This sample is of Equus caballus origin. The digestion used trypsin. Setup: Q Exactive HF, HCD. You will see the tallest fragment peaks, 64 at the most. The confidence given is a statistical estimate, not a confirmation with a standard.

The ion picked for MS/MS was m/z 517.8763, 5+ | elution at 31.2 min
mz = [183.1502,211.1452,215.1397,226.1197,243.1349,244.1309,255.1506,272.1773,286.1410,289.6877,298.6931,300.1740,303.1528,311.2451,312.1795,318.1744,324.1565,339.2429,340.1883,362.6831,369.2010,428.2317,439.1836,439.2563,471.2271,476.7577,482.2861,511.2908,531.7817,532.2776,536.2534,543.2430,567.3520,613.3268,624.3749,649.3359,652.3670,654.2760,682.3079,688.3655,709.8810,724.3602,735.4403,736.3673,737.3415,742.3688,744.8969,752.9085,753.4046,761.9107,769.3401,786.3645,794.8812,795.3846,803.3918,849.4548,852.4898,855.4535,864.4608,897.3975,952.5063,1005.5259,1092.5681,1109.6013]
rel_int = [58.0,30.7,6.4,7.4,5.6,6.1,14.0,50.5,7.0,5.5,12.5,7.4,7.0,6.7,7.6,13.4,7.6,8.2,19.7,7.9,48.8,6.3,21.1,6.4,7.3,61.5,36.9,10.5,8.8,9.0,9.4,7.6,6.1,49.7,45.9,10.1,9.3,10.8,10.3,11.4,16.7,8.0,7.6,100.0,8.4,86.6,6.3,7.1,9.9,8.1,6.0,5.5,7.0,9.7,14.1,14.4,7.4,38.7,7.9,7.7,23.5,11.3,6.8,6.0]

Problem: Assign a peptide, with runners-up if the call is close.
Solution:
- DGLKPIIDKPPEDSQPLEMLGHR | 99%

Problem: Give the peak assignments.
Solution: 312.1795 y2+; 369.2010 y3+; 482.2861 y4+; 613.3268 y5+; 742.3688 y6+; 855.4535 y7+; 428.2317 y7++; 952.5063 y8+; 476.7577 y8++; 318.1744 y8+++; 471.2271 y12+++; 803.3918 y14++; 286.1410 b3+; 511.2908 b5+; 624.3749 b6+; 852.4898 b8+; 652.3670 b12++; 709.8810 b13++; 753.4046 b14++; 724.3602 y6-H2O+; 362.6831 y6-H2O++; 531.7817 y9-H2O++; 532.2776 y9-NH3++; 794.8812 y14-NH3++; 183.1502 int. PI-CO; 211.1452 int. PI; 215.1397 int. LE-CO; 226.1197 int. QP; 243.1349 int. LE; 244.1309 int. DK; 324.1565 int. PPE; 339.2429 int. LKP; 340.1883 int. PLE; 439.1836 int. PPED; 439.2563 int. PIID; 567.3520 int. PIIDK; 654.2760 int. PPEDSQ; 795.3846 y14-NH3++ isotope

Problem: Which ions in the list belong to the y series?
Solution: y2, y3, y4, y5, y6, y7, y8, y12 and y14.

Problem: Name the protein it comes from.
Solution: Inter-alpha-trypsin inhibitor heavy chain H1 (ITIH1, A0A9L0S1S1), residues 617 to 639.

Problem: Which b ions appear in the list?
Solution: b3, b5, b6, b8, b12, b13 and b14.